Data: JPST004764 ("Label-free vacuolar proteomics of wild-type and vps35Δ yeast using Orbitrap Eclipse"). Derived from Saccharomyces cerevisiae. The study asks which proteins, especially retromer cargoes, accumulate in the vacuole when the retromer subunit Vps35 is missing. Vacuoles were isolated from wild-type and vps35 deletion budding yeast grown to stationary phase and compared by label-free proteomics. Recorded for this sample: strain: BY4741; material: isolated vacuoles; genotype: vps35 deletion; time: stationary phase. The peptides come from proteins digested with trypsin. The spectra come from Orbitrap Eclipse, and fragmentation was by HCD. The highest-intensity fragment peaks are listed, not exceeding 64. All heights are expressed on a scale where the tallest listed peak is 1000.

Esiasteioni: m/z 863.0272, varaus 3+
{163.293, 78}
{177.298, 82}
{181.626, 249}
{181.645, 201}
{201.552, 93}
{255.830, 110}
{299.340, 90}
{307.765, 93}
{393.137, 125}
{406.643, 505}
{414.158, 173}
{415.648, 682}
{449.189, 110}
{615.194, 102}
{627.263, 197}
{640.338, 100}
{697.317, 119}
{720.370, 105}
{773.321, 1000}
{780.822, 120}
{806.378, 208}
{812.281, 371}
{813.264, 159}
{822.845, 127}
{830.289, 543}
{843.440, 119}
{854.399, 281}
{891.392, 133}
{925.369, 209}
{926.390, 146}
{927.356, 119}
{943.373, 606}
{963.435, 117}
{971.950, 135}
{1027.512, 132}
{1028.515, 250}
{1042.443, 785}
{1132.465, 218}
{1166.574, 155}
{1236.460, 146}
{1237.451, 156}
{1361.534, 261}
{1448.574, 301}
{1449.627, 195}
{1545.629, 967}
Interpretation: HMDC(cam)ANTLVPSGGDYDNLSDDYK
Confidence: 90%
Modified residues: carbamidomethylation on C4
Elemental formula: C107H159N29O42S2
Precursor mass error: -1.6 ppm
Share of listed intensity explained: 68%
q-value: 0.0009
Protein: Protein SNQ2 (SNQ2, P32568)
Protein positions: 714-736
Taxon: Saccharomyces cerevisiae
Precursor neutral mass: 2586.060 Da
Matched peaks: 773.32 -> y14 2+, 1545.63 -> y14, 1042.44 -> b9, 415.65 -> b7 2+, 943.37 -> b8, 830.29 -> b7, 406.64 -> b7-H2O 2+, 812.28 -> b7-H2O, 1448.57 -> y13, 854.40 -> y7, 1361.53 -> y12, 1132.47 -> y9, 925.37 -> b8-H2O, 627.26 -> y5, 414.16 -> int PSGGD, 813.26 -> b7-NH3, 822.85 -> y15 2+, 393.14 -> int YDN, 615.19 -> b5